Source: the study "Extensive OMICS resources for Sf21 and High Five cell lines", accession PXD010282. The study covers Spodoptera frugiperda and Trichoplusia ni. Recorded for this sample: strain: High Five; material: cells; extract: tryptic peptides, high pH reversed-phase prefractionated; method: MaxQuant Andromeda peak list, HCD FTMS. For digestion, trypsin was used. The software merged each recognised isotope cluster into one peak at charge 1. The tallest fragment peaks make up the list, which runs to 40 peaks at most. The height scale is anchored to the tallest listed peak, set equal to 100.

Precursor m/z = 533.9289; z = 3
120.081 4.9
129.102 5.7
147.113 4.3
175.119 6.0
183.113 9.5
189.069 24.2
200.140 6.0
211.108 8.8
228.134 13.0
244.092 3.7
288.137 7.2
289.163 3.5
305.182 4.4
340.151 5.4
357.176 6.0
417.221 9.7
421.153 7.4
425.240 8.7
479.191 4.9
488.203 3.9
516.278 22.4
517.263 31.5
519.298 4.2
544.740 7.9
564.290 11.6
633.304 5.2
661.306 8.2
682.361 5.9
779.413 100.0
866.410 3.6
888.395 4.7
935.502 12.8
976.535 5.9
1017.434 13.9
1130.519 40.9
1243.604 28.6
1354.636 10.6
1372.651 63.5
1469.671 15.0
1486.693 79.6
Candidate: LNELLETSNFQNR, carrying a sodium ion in place of a proton (+21.982 Da) at an undetermined site
ID confidence: fairly confident, 90%
Precursor neutral mass: 1598.765 Da
Matched peaks: 1486.693 [y12+]; 1372.651 [y11+]; 1130.519 [y9+]; 1243.604 [y10+]; 1469.671 [y12-NH3+]; 1017.434 [y8+]; 228.134 [b2+]; 564.290 [y4+]; 1354.636 [y11-H2O+]; 417.221 [y3+]; 211.108 [b2-NH3+]; 661.306 [y5-NH3+]; 175.119 [y1+]; 357.176 [b3+]; 200.140 [a2+]; 340.151 [b3-NH3+]; 120.081 [Imm-F]; 244.092 [int. NE]; 866.410 [y7+]; 289.163 [y2+]